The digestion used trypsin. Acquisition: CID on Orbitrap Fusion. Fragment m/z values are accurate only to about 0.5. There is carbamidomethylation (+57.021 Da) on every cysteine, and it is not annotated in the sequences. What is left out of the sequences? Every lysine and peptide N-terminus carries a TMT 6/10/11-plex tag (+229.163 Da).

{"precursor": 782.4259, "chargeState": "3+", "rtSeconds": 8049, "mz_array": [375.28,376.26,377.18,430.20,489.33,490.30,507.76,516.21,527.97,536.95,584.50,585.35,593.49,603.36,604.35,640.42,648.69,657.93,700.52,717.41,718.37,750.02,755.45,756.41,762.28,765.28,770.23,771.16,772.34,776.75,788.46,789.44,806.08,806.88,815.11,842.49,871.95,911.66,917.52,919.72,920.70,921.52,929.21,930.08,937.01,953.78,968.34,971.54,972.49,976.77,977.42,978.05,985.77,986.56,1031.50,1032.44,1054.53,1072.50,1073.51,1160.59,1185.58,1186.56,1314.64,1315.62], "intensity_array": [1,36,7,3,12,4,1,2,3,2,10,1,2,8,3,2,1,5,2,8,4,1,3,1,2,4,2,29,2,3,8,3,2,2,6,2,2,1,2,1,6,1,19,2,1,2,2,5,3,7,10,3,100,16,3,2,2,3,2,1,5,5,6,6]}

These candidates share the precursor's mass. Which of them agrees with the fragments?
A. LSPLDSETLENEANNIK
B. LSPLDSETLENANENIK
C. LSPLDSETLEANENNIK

LSPLDSETLENEANNIK (A).

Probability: 99%
Marked peaks: 376.26 y1; 377.18 y1 isotope; 430.20 b2; 489.33 y2; 490.30 y2 isotope; 536.95 b8++; 584.50 b9-H2O++; 603.36 y3; 604.35 y3 isotope; 640.42 b4; 657.93 b10++; 717.41 y4; 718.37 y4 isotope; 755.45 b5; 756.41 b5 isotope; 788.46 y5; 789.44 y5 isotope; 815.11 b13++; 842.49 b6; 871.95 b14++; 929.21 b15++; 971.54 b7; 972.49 b7 isotope; 985.77 b16++; 1031.50 y7; 1032.44 y7 isotope; 1072.50 b8; 1073.51 b8 isotope; 1160.59 y8; 1185.58 b9; 1314.64 b10; 1315.62 b10 isotope